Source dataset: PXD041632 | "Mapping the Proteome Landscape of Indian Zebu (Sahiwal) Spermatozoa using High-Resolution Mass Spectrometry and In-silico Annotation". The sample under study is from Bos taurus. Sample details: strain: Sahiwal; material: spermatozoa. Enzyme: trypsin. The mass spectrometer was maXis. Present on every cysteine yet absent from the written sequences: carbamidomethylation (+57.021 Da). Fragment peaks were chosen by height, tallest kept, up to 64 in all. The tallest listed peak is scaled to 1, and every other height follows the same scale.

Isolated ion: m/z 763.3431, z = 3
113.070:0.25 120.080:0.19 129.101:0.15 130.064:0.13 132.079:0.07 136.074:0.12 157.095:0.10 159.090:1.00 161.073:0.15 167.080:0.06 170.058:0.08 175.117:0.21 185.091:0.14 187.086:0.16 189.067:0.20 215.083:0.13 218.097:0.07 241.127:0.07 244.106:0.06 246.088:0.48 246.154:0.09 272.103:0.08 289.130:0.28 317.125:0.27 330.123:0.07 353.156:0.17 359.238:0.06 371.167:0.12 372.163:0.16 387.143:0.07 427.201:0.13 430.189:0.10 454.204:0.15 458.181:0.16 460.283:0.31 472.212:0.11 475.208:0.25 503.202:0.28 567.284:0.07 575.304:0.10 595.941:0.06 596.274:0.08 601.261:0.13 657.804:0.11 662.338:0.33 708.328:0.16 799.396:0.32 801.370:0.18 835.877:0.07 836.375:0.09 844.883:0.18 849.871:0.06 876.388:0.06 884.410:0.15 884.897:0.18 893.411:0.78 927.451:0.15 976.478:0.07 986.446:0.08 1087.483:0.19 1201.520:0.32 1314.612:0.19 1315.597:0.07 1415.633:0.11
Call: GMGAWPSWTLNCQHSDTLAR 99%
Mods: only the fixed ones
Theoretical neutral mass: 2287.0263 Da
Bond coverage: 17 of 19
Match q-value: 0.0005
Source protein: Lysozyme-like protein 4 (LYZL4, Q2T9N7)
Location: 119-138
Organism: Bos taurus
Observed mass: 2287.007 Da
Residues the ladder does not order: G1-M2, N11-C12
Fragment assignments: Imm-W = 159.090 | y15++ = 893.411 | b3 = 246.088 | y6 = 662.338 | y7 = 799.396 | y10 = 1201.520 | y4 = 460.283 | b5 = 503.202 | a4 = 289.130 | b4 = 317.125 | a5 = 475.208 | y1 = 175.117 | b2 = 189.067 | b10 = 1087.483 | y11 = 1314.612 | y15-NH3++ = 884.897 | y13++ = 801.370 | y14++ = 844.883 | WPS-H2O internal = 353.156 | y12++ = 708.328 | y8 = 927.451 | y15-H2O++ = 884.410 | a2 = 161.073 | PS internal = 185.091 | y10++ = 601.261 | WPS internal = 371.167 | y11++ = 657.804 | PSWT internal = 472.212 | y12 = 1415.633 | PS-CO internal = 157.095 | y5 = 575.304 | y14-NH3++ = 836.375 | y2 = 246.154 | y16++ = 986.446 | a3 = 218.097 | y14-H2O++ = 835.877 | PS-H2O internal = 167.080 | y3 = 359.238